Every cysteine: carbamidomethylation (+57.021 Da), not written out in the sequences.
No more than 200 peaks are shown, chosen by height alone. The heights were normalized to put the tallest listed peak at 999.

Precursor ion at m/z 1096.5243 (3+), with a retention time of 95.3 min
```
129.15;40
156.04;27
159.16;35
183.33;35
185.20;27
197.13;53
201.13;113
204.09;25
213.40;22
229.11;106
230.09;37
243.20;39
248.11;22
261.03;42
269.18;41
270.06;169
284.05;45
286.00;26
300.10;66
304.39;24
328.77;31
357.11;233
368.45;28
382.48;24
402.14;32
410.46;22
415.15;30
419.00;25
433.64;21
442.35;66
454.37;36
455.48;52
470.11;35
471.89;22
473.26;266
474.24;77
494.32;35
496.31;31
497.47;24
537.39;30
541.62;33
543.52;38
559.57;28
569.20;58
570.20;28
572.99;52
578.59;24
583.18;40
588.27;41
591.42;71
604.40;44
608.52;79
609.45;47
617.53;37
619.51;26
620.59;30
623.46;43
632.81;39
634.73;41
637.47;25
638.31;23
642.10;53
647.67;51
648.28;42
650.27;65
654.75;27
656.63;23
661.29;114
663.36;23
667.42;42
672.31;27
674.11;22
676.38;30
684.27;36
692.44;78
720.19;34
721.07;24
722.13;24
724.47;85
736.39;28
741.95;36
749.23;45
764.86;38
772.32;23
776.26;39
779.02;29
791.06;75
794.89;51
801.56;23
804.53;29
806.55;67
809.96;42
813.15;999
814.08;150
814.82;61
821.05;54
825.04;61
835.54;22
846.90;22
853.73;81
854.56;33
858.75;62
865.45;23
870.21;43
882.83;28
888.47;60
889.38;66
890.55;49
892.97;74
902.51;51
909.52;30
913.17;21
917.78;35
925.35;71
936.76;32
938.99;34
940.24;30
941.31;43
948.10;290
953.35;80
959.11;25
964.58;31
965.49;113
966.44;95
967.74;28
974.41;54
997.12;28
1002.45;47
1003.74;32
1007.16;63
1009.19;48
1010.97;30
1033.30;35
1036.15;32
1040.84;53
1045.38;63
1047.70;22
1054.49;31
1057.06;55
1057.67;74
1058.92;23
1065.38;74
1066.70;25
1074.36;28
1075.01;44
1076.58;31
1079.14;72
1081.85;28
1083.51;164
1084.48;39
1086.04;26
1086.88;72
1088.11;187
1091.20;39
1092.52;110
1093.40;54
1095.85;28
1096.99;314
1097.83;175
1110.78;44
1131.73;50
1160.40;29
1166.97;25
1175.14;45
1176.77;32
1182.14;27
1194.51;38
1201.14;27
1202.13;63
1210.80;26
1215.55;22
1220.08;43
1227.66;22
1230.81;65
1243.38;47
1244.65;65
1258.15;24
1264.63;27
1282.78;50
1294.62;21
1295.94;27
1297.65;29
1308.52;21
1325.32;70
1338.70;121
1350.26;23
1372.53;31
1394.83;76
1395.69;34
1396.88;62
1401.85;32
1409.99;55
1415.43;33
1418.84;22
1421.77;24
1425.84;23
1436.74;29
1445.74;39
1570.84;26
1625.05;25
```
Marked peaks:
mz,ion
204.09,y2
473.26,y5
661.29,y7
889.38,y9
1002.45,y10
1244.65,y12
813.15,y16²⁺
229.11,b2
300.10,b3
357.11,b4
201.13,a2
159.16,Imm-W
474.24,y5 isotope
Putative peptide: DIAGIWNSSEHALPGDPPGELEIVEGMPDGGK (almost certain, 99%)
PTMs: none
Molecular formula: C143H219N37O50S
Bonds covered: 10 of 31
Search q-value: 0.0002
Species: Methylorubrum extorquens
Precursor neutral mass: 3286.551 Da
Order not fixed by the main ion series: D1-I2, I5-D16, P17-E20, L21-E22, V24-E25, G26-M27, P28-G30, G31-K32

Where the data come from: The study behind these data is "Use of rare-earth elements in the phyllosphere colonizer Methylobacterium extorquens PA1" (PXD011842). Source organism: Methylorubrum extorquens PA1. Enzyme: trypsin. MS2 spectra: HCD, acquired on Orbitrap Fusion. Fragment tolerance: 0.5 m/z.